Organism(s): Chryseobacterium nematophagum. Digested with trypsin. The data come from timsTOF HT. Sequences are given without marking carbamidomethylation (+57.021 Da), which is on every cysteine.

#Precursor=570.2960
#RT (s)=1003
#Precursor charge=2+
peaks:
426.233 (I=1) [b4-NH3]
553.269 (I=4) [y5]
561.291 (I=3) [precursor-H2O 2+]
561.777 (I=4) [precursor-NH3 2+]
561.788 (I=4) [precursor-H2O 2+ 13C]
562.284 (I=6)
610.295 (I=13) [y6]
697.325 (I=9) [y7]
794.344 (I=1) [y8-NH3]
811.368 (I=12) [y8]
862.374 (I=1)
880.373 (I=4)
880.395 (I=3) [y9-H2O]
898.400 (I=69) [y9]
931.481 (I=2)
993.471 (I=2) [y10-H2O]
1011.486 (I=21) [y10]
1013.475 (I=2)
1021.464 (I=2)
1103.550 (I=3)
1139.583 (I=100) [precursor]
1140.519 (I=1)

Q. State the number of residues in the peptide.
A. It has 11 residues.

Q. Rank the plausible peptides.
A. KISNSGSGYAR - 99%

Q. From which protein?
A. Uncharacterized protein (D1631_05000, A0A3M7TE44), residues 321 to 331 (not unique: other genes encoding it, 1).